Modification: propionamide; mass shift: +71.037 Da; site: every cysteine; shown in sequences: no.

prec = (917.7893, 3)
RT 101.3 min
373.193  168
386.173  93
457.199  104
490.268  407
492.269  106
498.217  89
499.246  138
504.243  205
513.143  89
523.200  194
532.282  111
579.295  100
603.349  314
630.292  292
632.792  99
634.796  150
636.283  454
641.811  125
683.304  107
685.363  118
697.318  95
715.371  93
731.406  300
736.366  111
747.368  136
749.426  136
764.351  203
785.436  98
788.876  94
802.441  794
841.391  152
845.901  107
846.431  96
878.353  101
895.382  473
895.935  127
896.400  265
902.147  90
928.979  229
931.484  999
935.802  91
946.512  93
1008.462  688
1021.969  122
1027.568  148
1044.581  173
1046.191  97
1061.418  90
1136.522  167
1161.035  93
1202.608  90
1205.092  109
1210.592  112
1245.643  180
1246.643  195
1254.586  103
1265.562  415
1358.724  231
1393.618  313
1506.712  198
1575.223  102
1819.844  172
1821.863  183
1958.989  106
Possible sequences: {"YCGQLQMIQEQISNLEAQITDVR": "99%"}
Mods: only the fixed ones
Chemical formula: C116H191N33O40S2
Theoretical neutral mass: 2750.3368 Da
Bond coverage: 15 of 22
Source protein: Keratin, type I cytoskeletal 9 (KRT9, P35527)
Residues: 405-427
Protein's organism: Homo sapiens
Neutral mass: 2750.346 Da
Residues the ladder does not order: Y1-Q4, S13-N14, T20-R23
Explained peaks: 373.193 internal LQM; 490.268 y4; 523.200 b4; 603.349 y5; 636.283 b5; 731.406 y6; 764.351 b6; 802.441 y7; 878.353 b7-NH3; 895.382 b7; 928.979 y16++; 931.484 y8; 1008.462 b8; 1044.581 y9; 1136.522 b9; 1245.643 y11; 1246.643 y11 iso1; 1265.562 b10; 1358.724 y12; 1393.618 b11; 1506.712 b12

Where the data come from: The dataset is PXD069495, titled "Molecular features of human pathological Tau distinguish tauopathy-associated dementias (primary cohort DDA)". The sample was taken from Homo sapiens. Conditions of this sample: material: cerebral cortex; clinical group: chronic traumatic encephalopathy; extract: sarkosyl-insoluble fraction. The protease used was trypsin. Note that the instrument was timsTOF Pro.